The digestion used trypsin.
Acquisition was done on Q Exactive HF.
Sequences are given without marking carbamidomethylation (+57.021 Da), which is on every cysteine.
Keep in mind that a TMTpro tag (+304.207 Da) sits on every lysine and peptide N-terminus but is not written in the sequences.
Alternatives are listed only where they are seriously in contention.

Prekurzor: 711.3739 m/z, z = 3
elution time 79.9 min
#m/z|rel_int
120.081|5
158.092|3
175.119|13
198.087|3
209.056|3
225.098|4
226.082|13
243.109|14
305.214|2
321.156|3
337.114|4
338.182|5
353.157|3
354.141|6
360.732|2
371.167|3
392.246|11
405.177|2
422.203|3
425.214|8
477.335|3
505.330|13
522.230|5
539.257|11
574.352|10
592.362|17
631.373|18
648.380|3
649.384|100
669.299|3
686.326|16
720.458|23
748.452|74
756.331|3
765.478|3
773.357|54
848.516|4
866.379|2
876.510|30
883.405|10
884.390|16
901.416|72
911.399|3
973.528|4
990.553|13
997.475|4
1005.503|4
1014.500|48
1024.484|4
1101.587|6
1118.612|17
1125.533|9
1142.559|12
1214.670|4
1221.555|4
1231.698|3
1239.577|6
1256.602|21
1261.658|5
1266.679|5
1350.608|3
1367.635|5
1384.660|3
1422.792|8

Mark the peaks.
175.119 is y1 +R, 338.182 is y2 +Y, 425.214 is y3 +S, 539.257 is y4 +N, 686.326 is y5 +F, 773.357 is y6 +S, 901.416 is y7 +Q, 1014.500 is y8 +L, 1142.559 is y9 +Q, 1256.602 is y10 +N, 1384.660 is y11 +Q, 392.246 is b1 +S, 505.330 is b2 +L, 592.362 is b3 +S, 649.384 is b4 +G, 748.452 is b5 +V, 876.510 is b6 +Q, 990.553 is b7 +N, 1118.612 is b8 +Q, 1231.698 is b9 +L, 158.092 is y1-NH3, 321.156 is y2-NH3, 522.230 is y4-NH3, 669.299 is y5-NH3, 756.331 is y6-NH3, 883.405 is y7-H2O, 884.390 is y7-NH3, 997.475 is y8-NH3, 1125.533 is y9-NH3, 1239.577 is y10-NH3, 1367.635 is y11-NH3, 574.352 is b3-H2O, 631.373 is b4-H2O, 973.528 is b7-NH3, 1101.587 is b8-NH3, 1214.670 is b9-NH3, 477.335 is a2, 720.458 is a5, 848.516 is a6, 243.109 is QN internal, 371.167 is QNQ internal, 120.081 is immonium F, 305.214 is tag ion

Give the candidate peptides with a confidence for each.
- SLSGVQNQLQSFNSYR	99%